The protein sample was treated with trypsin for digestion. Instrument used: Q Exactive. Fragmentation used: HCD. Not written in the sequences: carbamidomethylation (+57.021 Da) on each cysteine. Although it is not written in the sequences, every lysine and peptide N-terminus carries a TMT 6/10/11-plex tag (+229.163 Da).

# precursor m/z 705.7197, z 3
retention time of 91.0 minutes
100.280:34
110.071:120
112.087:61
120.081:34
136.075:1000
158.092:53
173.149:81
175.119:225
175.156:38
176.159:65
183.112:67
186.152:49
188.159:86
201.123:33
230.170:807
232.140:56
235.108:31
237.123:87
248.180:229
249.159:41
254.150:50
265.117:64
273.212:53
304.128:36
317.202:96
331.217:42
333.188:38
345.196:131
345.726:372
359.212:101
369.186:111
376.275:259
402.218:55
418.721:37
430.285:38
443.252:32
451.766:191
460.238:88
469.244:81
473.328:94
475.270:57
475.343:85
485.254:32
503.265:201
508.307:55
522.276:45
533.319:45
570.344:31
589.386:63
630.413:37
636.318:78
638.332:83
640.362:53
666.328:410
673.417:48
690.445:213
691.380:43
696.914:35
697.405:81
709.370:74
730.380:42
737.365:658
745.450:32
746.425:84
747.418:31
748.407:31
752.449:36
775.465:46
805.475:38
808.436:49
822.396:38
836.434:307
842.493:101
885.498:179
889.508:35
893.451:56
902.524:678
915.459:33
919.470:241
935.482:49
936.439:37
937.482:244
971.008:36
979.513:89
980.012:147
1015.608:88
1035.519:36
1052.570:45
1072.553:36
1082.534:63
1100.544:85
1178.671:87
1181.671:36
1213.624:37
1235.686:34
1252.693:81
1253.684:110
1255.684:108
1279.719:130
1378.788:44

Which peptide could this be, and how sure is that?
DGTYAVTYIPDKTGR [secure, 99%]

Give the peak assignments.
imm R-NH3 = 112.087 | imm Y = 136.075 | y1-NH3 = 158.092 | y1 = 175.119 | int VT-H2O = 183.112 | int VT = 201.123 | cleaved tag = 230.170 | y2 = 232.140 | int YA = 235.108 | int TY-CO = 237.123 | int TY = 265.117 | a1 = 317.202 | y3 = 333.188 | b1 = 345.196 | y4++ = 345.726 | b2 = 402.218 | y6-NH3++ = 443.252 | y6++ = 451.766 | a3 = 475.270 | b3-H2O = 485.254 | b3 = 503.265 | y7++ = 508.307 | int PDK = 570.344 | a4 = 638.332 | y9++ = 640.362 | b4 = 666.328 | y4-NH3 = 673.417 | y4 = 690.445 | a5 = 709.370 | b5 = 737.365 | y5 = 805.475 | a6 = 808.436 | b6 = 836.434 | y6-NH3 = 885.498 | y6 = 902.524 | b7-H2O = 919.470 | b7 = 937.482 | y7 = 1015.608 | a8 = 1072.553 | b8-H2O = 1082.534 | b8 = 1100.544 | y8 = 1178.671 | b9 = 1213.624 | y9 = 1279.719 | y10 = 1378.788
Probably mixed in: EYNWNVK (2+), giving y1 = 376.275 | y2 = 475.343 | b2 = 522.276 | y3 = 589.386 | b3 = 636.318 | y4 = 775.465 | b4 = 822.396 | y5 = 889.508 | b5 = 936.439 | y6 = 1052.570